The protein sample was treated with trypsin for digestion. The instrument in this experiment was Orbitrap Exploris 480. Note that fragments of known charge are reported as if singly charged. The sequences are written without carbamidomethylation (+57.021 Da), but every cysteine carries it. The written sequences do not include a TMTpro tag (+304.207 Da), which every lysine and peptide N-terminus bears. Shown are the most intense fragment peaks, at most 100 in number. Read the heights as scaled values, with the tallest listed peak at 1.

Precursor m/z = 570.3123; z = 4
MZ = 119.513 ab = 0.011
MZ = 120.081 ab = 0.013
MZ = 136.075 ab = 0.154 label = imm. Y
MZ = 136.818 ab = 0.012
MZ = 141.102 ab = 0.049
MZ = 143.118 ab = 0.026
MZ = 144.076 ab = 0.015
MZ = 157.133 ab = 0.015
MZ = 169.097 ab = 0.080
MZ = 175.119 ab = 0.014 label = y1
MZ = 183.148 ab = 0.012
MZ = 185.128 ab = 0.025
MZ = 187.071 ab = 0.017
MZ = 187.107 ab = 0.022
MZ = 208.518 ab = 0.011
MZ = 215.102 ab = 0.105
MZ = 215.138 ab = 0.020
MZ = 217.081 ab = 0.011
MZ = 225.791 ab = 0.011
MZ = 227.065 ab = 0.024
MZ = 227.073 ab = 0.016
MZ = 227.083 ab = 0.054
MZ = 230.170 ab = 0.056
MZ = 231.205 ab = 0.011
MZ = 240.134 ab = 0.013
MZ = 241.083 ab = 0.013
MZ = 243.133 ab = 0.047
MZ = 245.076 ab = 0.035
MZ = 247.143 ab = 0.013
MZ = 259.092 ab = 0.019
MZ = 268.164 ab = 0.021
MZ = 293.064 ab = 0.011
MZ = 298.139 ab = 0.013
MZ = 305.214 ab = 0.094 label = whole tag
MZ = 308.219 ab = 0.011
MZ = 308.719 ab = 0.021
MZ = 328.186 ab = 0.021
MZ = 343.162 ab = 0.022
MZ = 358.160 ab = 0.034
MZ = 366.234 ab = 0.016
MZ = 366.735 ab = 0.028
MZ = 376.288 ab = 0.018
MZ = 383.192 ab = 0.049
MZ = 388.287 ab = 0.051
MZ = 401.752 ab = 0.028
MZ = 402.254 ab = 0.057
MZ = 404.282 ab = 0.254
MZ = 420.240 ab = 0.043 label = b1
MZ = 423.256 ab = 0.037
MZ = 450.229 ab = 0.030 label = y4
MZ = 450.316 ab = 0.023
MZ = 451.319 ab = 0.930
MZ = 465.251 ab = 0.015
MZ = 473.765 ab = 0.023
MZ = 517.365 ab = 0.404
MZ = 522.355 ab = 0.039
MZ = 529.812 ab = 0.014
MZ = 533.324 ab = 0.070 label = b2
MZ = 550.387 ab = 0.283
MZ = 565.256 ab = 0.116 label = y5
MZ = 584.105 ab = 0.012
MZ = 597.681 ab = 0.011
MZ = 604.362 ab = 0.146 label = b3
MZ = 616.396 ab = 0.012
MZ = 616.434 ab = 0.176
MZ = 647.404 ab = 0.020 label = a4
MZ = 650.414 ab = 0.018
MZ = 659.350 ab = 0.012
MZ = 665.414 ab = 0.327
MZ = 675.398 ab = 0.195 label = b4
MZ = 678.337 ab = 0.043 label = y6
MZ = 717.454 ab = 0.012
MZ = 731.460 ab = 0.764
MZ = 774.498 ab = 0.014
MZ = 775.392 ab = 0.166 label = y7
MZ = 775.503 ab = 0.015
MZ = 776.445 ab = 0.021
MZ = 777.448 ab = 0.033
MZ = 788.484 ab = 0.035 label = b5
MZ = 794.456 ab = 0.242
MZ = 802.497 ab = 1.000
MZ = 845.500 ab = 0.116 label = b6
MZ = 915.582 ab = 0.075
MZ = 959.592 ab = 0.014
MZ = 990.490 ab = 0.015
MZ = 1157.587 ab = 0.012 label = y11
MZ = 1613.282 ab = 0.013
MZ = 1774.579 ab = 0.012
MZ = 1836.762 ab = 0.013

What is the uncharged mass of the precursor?
2277.220 Da, where the mass equals 4 times (m/z − 1.00728).

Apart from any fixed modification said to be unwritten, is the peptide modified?
None to report.

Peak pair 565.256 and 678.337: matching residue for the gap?
The match is leucine or isoleucine (L/I): gap 113.081, residue mass 113.084.

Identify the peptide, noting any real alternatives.
1. DIAALGIYPAVDPLDSTSR (0.99)

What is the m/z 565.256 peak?
Assignment for m/z 565.256: y5, i.e. the last 5 residues (DSTSR), charge 1+.